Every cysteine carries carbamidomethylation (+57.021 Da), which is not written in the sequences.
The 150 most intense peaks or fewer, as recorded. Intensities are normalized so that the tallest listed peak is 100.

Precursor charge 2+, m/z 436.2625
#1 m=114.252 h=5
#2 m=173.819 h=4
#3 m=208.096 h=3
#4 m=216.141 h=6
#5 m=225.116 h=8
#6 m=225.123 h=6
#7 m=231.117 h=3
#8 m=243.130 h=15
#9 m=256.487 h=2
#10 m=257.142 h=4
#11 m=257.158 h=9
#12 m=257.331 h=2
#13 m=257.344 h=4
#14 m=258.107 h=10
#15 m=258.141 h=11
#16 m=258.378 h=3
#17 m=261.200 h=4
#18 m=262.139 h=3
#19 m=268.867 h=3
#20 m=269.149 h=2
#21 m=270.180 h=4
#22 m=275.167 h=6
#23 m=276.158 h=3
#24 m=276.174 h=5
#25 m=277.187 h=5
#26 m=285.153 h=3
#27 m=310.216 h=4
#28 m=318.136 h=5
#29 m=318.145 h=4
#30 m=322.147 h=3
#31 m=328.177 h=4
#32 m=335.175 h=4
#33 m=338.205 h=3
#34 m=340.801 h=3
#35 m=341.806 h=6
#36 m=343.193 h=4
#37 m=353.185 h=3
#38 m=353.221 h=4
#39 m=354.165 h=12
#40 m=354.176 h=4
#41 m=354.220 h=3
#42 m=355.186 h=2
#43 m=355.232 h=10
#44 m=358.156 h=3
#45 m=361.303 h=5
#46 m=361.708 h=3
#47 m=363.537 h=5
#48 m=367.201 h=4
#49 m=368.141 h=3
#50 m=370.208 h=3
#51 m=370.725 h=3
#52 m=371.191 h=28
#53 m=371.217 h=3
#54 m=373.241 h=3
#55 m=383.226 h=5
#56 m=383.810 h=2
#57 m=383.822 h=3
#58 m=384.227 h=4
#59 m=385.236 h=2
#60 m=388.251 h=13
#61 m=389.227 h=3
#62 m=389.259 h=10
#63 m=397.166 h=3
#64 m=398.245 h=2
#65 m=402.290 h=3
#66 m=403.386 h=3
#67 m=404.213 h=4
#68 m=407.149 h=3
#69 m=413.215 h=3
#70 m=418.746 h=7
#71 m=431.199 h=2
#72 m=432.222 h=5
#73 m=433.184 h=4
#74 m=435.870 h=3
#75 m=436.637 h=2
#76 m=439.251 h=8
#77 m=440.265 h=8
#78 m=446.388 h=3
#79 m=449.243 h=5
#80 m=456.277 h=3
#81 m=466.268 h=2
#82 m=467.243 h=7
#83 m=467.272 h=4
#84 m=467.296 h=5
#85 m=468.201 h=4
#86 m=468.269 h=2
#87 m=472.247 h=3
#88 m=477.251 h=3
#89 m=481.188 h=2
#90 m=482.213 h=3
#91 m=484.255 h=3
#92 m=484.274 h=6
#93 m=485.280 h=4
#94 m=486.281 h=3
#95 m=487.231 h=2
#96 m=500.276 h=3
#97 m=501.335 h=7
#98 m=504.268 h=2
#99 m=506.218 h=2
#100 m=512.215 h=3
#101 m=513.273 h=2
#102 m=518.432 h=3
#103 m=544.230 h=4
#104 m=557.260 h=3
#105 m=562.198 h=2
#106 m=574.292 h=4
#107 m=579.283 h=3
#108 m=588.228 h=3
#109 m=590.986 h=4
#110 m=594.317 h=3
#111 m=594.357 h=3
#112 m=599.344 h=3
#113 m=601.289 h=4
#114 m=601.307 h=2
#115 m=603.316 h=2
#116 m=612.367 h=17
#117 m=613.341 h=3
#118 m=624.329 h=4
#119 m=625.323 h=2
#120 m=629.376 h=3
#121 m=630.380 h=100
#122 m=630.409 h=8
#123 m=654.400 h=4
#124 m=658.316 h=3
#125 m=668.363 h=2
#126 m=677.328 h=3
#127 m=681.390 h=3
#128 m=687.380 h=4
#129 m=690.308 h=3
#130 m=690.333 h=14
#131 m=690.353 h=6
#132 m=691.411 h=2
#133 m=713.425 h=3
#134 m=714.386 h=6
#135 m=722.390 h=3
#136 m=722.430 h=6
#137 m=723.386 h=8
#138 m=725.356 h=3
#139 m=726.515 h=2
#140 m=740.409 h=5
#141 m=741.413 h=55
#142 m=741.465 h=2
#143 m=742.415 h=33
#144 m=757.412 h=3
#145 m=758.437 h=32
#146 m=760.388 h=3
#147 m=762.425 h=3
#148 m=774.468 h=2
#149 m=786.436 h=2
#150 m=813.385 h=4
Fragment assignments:
- 275.167: y2 +QK
- 388.251: y3 +I
- 501.335: y4 +L
- 630.380: y5 +E
- 758.437: y6 +Q
- 371.191: b3 +LQE
- 484.274: b4 +L
- 257.158: y2-H2O
- 258.141: y2-NH3
- 612.367: y5-H2O
- 741.413: y6-NH3
- 225.123: b2-NH3
- 353.185: b3-H2O
- 354.165: b3-NH3
- 466.268: b4-H2O
- 467.243: b4-NH3
- 343.193: a3
- 456.277: a4
- 243.130: internal-EL
- 258.107: internal-QE
- 355.232: internal-LIQ
- 485.280: b4 13C
- 486.281: b4 13C2
- 742.415: y6-NH3 13C
Match: LQELIQK (very strong)
PTMs: none; Bond coverage: 5 of 6; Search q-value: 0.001; Protein match: Importin-5 (IPO5, O00410); Location: 497-503; Species: Homo sapiens; Neutral mass: 870.510 Da; Order taken from the database: Q6-K7

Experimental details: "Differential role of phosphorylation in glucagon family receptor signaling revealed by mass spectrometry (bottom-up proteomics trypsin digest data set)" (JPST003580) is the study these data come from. Biological source: Homo sapiens. Experimental condition: strain: FreeStyle 293-F; material: cells; treatment: glucagon (1-29); dose: 1 µM; time: 10 min. Protein cleavage by trypsin.